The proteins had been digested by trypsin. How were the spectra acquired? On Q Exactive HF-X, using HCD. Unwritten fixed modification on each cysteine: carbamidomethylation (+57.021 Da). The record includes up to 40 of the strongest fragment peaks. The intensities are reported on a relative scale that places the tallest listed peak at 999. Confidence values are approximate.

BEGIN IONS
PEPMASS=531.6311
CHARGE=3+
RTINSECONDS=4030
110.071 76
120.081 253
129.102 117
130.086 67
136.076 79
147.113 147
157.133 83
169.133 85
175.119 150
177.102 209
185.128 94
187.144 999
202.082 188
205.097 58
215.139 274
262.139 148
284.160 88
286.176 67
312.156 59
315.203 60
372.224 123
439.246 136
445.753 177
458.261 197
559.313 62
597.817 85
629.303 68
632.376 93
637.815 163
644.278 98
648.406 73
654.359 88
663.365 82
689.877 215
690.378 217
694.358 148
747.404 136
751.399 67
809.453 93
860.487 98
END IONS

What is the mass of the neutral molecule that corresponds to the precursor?
M = (m/z − 1.00728) × 3 = 1591.871 Da.

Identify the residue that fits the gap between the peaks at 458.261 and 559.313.
Taking the difference yields 101.052, in agreement with threonine (T), residue mass 101.048.

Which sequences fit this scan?
TLALFTHHLTPVDK, probability 99%

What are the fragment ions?
110.07 Imm-H, 120.08 Imm-F, 129.10 y1-H2O, 130.09 y1-NH3, 147.11 y1, 157.13 int. LA-CO, 185.13 int. LA, 187.14 a2, 215.14 b2, 262.14 y2, 286.18 b3, 312.16 int. PVD, 458.26 y4, 559.31 y5, 597.82 y10²⁺, 654.36 y11²⁺, 689.88 y12²⁺, 690.38 y12²⁺ M+1, 809.45 y7

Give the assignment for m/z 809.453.
The ion y7 accounts for m/z 809.453: the last 7 residues (HLTPVDK), charge 1+.

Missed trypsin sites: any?
No missed cleavages.

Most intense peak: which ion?
mz=187.144; ion=a2; description=the first 2 residues (TL), charge 1+, minus CO